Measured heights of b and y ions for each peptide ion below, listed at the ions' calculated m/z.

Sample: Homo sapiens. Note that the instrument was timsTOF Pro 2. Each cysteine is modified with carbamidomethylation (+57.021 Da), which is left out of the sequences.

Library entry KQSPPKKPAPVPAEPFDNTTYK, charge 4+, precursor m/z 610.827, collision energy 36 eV
310.176;90.9 <y2> / 441.246;69.7 <b4> / 481.793;95.9 <b9++> / 493.235;42.4 <y8++> / 579.853;100.0 <b11++> /
626.314;30.3 <y5> / 666.393;72.7 <b6> / 728.420;60.6 <b14++> / 741.341;58.6 <y6> / 794.488;35.4 <b7> /
888.410;78.8 <y7> / 962.578;9.1 <b9> / 985.463;50.5 <y8> / 1114.505;33.3 <y9> / 1185.542;71.7 <y10>

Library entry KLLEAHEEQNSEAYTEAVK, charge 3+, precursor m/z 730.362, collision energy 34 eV
246.181;64.9 <y2> / 317.218;38.2 <y3> / 355.270;26.0 <b3> / 411.229;89.3 <b7++> / 446.261;47.3 <y4> /
539.780;41.2 <b9++> / 547.309;51.1 <y5> / 620.296;56.5 <y11++> / 640.318;48.1 <b11++> / 692.409;35.9 <b6> /
704.839;96.9 <b12++> / 710.372;93.1 <y6> / 740.357;46.6 <b13++> / 749.339;69.5 <y13++> / 781.409;22.9 <y7> /
821.452;28.2 <b7> / 821.889;52.7 <b14++> / 853.387;45.8 <y15++> / 872.413;100.0 <b15++> / 910.452;59.5 <y8> /
936.934;52.7 <b16++> / 950.494;48.9 <b8> / 972.453;29.0 <b17++> / 974.450;64.9 <y17++> / 997.484;31.3 <y9> /
1030.992;71.8 <y18++> / 1078.553;45.0 <b9> / 1111.527;29.0 <y10> / 1368.628;35.1 <y12>

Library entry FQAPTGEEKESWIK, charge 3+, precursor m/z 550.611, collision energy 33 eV
276.134;40.3 <b2> / 347.171;24.2 <b3> / 524.769;31.7 <y8++> / 533.308;33.3 <y4> / 553.280;34.4 <y9++> /
603.804;100.0 <y10++> / 652.330;73.6 <y11++> / 662.351;26.9 <y5> / 687.849;78.5 <y12++> / 751.878;11.8 <y13++> /
752.359;49.5 <b13++> / 790.446;32.3 <y6> / 919.488;36.0 <y7> / 988.473;36.0 <b9> / 1048.531;35.5 <y8> /
1105.552;70.4 <y9> / 1206.600;28.5 <y10> / 1303.653;26.9 <y11>

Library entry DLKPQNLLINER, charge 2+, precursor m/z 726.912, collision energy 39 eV
418.204;61.5 <y3> / 454.266;46.1 <b4> / 531.289;40.2 <y4> / 582.325;25.6 <b5> / 644.373;73.5 <y5> /
696.367;88.9 <b6> / 757.457;78.6 <y6> / 809.452;32.5 <b7> / 871.500;48.7 <y7> / 922.536;39.3 <b8> /
999.558;16.2 <y8> / 1035.620;25.6 <b9> / 1096.611;100.0 <y9> / 1224.706;49.6 <y10>

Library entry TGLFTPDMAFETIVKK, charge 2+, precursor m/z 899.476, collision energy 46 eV
272.160;55.6 <b3> / 419.229;85.2 <b4> / 487.360;20.4 <y4> / 520.277;23.1 <b5> / 588.408;62.1 <y5> /
617.329;89.8 <b6> / 717.451;60.2 <y6> / 732.356;20.4 <b7> / 864.519;76.9 <y7> / 935.556;22.2 <y8> /
1066.597;53.7 <y9> / 1081.502;25.9 <b10> / 1181.623;36.1 <y10> / 1210.545;38.9 <b11> / 1278.676;100.0 <y11> /
1379.724;60.2 <y12> / 1526.792;19.4 <y13>

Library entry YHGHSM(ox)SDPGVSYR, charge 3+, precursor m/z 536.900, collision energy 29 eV
301.130;18.4 <b2> / 339.682;35.4 <y6++> / 358.151;13.9 <b3> / 397.196;10.7 <y7++> / 408.658;17.2 <b7++> /
425.214;12.7 <y3> / 466.172;11.9 <b8++> / 495.210;24.0 <b4> / 514.229;15.4 <y9++> / 514.698;13.7 <b9++> /
524.283;25.0 <y4> / 543.209;17.6 <b10++> / 581.304;50.7 <y5> / 582.242;11.5 <b5> / 592.743;5.1 <b11++> /
626.275;17.0 <y11++> / 654.786;32.3 <y12++> / 678.357;100.0 <y6> / 723.315;14.9 <y13++> / 729.277;18.2 <b6> /
793.384;11.1 <y7> / 816.309;13.7 <b7> / 880.416;23.4 <y8> / 931.336;30.7 <b8> / 1027.451;2.4 <y9> /
1085.411;16.8 <b10> / 1114.483;21.2 <y10>

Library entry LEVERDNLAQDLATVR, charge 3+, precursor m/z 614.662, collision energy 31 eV
243.134;7.3 <b2> / 274.187;11.5 <y2> / 342.202;8.0 <b3> / 371.690;12.1 <b6++> / 375.235;41.5 <y3> /
401.725;11.3 <y7++> / 428.712;20.9 <b7++> / 437.243;5.2 <y8++> / 446.272;67.0 <y4> / 471.245;9.1 <b4> /
485.254;16.1 <b8++> / 493.785;9.1 <y9++> / 520.772;16.6 <b9++> / 559.356;54.6 <y5> / 584.801;11.6 <b10++> /
627.346;6.3 <b5> / 642.315;18.9 <b11++> / 674.383;78.6 <y6> / 686.371;16.5 <y12++> / 698.857;7.1 <b12++> /
742.373;12.2 <b6> / 750.892;23.9 <y13++> / 784.899;5.6 <b14++> / 800.426;100.0 <y14++> / 802.442;60.6 <y7> /
834.434;5.7 <b15++> / 856.416;57.9 <b7> / 864.947;42.8 <y15++> / 873.479;35.9 <y8> / 969.500;33.4 <b8> /
986.563;3.9 <y9> / 1040.537;32.4 <b9> / 1100.606;3.9 <y10> / 1168.596;9.6 <b10> / 1283.623;18.8 <b11>

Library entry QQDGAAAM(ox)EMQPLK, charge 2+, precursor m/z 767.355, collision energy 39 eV
257.124;50.6 <b2> / 357.250;24.0 <y3> / 372.151;38.0 <b3> / 485.308;66.5 <y4> / 500.210;46.2 <b5> /
571.247;36.7 <b6> / 616.349;49.4 <y5> / 642.284;65.8 <b7> / 745.391;100.0 <y6> / 892.427;41.8 <y7> /
963.464;62.6 <y8> / 1034.501;41.8 <y9> / 1049.403;43.0 <b10> / 1105.538;35.4 <y10> / 1162.559;55.1 <y11> /
1177.461;54.4 <b11> / 1277.586;6.3 <y12>

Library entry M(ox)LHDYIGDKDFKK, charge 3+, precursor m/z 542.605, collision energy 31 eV
333.203;72.5 <y5++> / 398.186;75.2 <b3> / 419.227;96.3 <y7++> / 422.276;97.3 <y3> / 423.694;67.9 <b7++> /
513.213;66.1 <b4> / 537.303;87.2 <y4> / 557.301;52.3 <y9++> / 602.769;100.0 <b10++> / 614.814;54.2 <y10++> /
665.398;67.0 <y5> / 676.276;72.5 <b5> / 676.303;77.1 <b11++> / 683.344;87.2 <y11++> / 739.886;53.2 <y12++> /
740.350;62.4 <b12++> / 780.425;37.6 <y6> / 789.360;98.1 <b6> / 837.446;61.5 <y7> / 846.381;79.8 <b7> /
950.531;30.3 <y8> / 961.408;40.4 <b8> / 1204.530;92.7 <b10> / 1228.621;56.0 <y10>

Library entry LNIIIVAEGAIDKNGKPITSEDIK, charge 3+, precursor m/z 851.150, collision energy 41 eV
228.134;65.8 <b2> / 260.197;28.9 <y2> / 341.218;100.0 <b3> / 375.224;31.1 <y3> / 454.302;58.6 <b4> /
567.386;47.1 <b5> / 591.298;24.0 <y5> / 601.325;35.1 <y11++> / 666.455;18.7 <b6> / 692.346;29.8 <y6> /
722.886;41.3 <y13++> / 737.492;25.3 <b7> / 814.946;44.0 <y15++> / 825.483;46.7 <b16++> / 843.457;29.8 <y16++> /
866.535;32.0 <b8> / 874.009;36.0 <b17++> / 902.483;26.7 <y8> / 907.978;36.5 <y17++> / 923.556;33.3 <b9> /
943.497;40.0 <y18++> / 993.031;45.3 <y19++> / 994.593;17.3 <b10> / 1030.578;20.9 <y9> / 1049.573;50.7 <y20++> /
1087.599;36.5 <y10> / 1089.112;21.3 <b21++> / 1106.115;38.7 <y21++> / 1107.677;20.0 <b11> / 1146.626;30.2 <b22++> /
1162.657;37.8 <y22++> / 1203.168;53.8 <b23++> / 1464.842;20.4 <b14>

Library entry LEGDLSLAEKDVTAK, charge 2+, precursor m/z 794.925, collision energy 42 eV
319.198;55.7 <y3> / 415.182;83.1 <b4> / 418.266;100.0 <y4> / 533.293;52.4 <y5> / 615.298;30.6 <b6> /
661.388;21.0 <y6> / 728.383;48.4 <b7> / 790.430;30.6 <y7> / 799.420;39.5 <b8> / 861.468;38.7 <y8> /
1061.584;42.7 <y10> / 1171.584;30.6 <b11> / 1174.668;69.3 <y11> / 1346.716;22.6 <y13>

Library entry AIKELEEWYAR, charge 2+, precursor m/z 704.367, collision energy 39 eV
313.223;45.0 <b3> / 409.219;71.4 <y3> / 442.266;64.3 <b4> / 555.350;91.4 <b5> / 595.299;62.8 <y4> /
684.393;52.9 <b6> / 724.341;50.7 <y5> / 853.384;100.0 <y6> / 966.468;72.1 <y7> / 999.515;14.3 <b8> /
1095.510;57.9 <y8> / 1162.578;21.4 <b9> / 1223.605;37.9 <y9>

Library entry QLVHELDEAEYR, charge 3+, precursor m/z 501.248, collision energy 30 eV
338.182;57.3 <y2> / 467.225;32.8 <y3> / 478.277;32.0 <b4> / 538.262;90.9 <y4> / 581.262;100.0 <y9++> /
607.320;13.3 <b5> / 630.796;36.9 <y10++> / 667.305;43.2 <y5> / 687.338;29.5 <y11++> / 720.404;36.5 <b6> /
782.332;41.5 <y6> / 835.431;29.1 <b7> / 895.416;34.9 <y7> / 964.473;17.0 <b8> / 1024.458;26.6 <y8> /
1161.517;25.3 <y9>